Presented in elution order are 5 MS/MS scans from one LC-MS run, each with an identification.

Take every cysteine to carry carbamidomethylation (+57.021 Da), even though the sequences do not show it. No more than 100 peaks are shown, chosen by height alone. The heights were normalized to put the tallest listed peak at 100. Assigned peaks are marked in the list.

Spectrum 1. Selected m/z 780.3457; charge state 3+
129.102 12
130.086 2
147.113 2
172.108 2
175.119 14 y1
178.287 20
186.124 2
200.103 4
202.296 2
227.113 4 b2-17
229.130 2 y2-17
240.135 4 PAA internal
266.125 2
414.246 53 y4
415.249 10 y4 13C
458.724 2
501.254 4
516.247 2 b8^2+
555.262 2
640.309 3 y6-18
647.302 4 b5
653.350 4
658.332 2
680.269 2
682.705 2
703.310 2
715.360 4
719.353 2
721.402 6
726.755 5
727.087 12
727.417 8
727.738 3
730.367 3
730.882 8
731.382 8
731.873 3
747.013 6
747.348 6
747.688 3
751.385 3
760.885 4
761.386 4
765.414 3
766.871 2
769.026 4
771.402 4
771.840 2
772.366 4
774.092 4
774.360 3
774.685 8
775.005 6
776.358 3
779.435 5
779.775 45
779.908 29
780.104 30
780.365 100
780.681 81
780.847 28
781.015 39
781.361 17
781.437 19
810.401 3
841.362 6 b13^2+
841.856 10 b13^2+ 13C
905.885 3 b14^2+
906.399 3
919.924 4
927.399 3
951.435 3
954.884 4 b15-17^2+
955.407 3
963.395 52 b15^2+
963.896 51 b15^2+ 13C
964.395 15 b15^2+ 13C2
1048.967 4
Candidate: SRHHEMPREYNEDEDPAAR (prob. 0.90)
Mods: none
Monoisotopic mass: 2338.0145 Da
Matched intensity: 28%

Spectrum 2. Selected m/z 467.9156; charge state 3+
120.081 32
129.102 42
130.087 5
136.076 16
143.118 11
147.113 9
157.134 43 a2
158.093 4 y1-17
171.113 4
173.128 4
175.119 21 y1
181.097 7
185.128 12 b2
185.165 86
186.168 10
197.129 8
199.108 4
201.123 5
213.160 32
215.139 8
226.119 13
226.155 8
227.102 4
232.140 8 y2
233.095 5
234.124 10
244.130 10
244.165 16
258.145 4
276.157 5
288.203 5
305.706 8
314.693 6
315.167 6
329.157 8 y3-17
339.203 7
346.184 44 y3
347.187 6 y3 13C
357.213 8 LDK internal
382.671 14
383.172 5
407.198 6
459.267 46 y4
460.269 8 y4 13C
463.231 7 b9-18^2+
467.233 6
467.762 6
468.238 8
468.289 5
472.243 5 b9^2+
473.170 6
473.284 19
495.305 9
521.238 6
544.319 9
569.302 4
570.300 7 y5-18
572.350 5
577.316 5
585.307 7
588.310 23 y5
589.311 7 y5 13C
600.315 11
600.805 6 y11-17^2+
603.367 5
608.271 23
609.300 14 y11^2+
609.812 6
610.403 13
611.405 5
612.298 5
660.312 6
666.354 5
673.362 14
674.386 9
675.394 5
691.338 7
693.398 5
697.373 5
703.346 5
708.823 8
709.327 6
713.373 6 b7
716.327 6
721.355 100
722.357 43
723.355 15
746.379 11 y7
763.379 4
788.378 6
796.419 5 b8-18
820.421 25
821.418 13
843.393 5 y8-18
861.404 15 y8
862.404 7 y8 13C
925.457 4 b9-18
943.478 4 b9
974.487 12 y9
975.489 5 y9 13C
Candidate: ALDKLDGTEINGR (prob. 0.99)
Mods: none
Monoisotopic mass: 1400.7260 Da
Matched intensity: 29%

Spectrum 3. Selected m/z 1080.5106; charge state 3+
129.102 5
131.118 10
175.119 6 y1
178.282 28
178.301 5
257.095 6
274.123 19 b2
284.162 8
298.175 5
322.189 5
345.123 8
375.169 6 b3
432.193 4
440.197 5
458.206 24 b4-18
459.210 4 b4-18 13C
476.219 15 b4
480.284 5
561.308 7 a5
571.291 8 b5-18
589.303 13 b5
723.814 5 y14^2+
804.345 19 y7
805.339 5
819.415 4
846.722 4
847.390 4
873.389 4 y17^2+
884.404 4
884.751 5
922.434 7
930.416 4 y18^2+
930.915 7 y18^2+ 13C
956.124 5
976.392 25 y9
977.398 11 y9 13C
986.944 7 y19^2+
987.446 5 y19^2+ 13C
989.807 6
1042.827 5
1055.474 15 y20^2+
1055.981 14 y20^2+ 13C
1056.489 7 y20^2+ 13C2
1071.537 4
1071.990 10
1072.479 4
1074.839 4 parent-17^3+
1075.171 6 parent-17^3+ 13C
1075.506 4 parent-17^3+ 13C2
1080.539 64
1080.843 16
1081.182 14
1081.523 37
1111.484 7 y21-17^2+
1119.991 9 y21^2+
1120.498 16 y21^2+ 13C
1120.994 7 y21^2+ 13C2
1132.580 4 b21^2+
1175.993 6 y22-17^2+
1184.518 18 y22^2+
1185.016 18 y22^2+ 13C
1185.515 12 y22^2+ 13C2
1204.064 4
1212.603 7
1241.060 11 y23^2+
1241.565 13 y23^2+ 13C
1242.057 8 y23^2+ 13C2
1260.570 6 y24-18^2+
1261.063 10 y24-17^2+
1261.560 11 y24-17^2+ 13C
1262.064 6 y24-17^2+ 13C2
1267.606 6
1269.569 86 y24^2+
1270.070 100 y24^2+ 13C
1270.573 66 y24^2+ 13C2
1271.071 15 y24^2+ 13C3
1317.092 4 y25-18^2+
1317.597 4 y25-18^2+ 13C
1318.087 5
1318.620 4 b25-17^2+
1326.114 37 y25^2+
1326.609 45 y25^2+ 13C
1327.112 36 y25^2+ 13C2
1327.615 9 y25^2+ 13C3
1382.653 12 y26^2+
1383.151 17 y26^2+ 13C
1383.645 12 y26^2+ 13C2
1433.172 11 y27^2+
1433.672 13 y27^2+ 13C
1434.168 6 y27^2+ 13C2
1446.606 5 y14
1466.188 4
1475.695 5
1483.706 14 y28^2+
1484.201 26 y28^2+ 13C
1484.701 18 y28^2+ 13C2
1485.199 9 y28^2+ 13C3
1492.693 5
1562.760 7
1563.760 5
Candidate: ICTTLIGLEEHLNALDRAAGDGDCGSTHSR (prob. 0.99)
Mods: only the fixed ones
Monoisotopic mass: 3238.5095 Da
Matched intensity: 74%

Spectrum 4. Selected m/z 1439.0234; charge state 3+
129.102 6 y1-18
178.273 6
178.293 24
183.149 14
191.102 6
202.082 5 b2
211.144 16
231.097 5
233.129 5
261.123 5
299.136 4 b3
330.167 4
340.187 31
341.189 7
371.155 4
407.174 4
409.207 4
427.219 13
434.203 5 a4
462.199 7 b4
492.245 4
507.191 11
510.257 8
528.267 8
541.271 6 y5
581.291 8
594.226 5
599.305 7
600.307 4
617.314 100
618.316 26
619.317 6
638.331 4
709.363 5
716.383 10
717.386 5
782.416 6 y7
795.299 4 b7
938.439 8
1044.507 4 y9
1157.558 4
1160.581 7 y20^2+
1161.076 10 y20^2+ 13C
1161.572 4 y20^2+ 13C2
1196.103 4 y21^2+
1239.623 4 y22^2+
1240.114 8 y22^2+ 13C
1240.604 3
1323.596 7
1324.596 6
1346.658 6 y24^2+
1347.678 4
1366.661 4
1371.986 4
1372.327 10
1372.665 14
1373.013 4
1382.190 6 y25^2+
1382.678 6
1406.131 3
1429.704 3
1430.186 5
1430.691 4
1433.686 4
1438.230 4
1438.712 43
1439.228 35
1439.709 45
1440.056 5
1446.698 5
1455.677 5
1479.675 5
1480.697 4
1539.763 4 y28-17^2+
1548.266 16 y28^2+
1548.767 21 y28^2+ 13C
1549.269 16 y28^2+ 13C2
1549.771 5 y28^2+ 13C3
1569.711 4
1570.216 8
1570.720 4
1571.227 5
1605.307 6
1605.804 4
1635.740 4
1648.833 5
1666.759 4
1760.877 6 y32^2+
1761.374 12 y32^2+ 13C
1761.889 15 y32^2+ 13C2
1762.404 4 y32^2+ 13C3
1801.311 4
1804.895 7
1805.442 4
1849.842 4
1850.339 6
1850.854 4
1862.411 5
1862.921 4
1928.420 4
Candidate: SNPYMDSPQSIGFQATISAPHMHAYALELLFDQLHEGAK (prob. 0.90)
Mods: none
Monoisotopic mass: 4314.0514 Da
Matched intensity: 22%

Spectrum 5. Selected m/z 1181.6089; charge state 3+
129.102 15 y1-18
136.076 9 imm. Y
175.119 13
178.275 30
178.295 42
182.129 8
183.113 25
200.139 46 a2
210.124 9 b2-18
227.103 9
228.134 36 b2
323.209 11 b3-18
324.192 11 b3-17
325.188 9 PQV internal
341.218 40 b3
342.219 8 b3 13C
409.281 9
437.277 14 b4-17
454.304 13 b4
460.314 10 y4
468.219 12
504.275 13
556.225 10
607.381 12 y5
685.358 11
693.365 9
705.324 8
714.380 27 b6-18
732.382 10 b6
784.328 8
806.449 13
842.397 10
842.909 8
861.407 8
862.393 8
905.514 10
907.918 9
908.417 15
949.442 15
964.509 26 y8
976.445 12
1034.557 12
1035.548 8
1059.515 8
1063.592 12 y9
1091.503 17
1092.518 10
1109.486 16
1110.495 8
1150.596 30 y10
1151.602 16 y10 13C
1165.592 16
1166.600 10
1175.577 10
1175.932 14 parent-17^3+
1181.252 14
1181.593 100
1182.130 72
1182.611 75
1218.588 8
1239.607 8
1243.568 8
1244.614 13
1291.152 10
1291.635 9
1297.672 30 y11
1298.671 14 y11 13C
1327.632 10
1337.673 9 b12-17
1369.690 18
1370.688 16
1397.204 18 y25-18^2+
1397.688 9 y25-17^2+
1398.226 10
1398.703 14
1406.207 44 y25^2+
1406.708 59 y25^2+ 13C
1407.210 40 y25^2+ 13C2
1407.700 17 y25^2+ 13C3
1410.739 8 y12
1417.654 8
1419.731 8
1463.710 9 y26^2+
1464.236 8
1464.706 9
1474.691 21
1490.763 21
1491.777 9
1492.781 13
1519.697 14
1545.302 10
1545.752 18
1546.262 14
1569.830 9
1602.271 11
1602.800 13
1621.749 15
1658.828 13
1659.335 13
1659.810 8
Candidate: QVLLYDPQVNSPKDFTEGTLFSVNQDFSLIK (prob. 0.90)
Mods: none
Monoisotopic mass: 3541.7981 Da
Matched intensity: 38%

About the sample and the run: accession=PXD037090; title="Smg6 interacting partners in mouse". The sample originates from Mus musculus. The study asks how the NMD endonuclease SMG6 acts in male germ cells and whether it links to the chromatoid body and the piRNA pathway. Testis lysates from adult mice were immunoprecipitated with anti-SMG6, anti-SMG7 or rabbit IgG control, and the bound proteins were identified by mass spectrometry. Sample details: material: chromatoid body from testis; genotype: control (Smg6 floxed, Ngn3-Cre negative); extract: DDX4 immunoprecipitation (chromatoid body isolation). The proteins underwent trypsin digestion. These are HCD spectra acquired on LTQ Orbitrap Elite.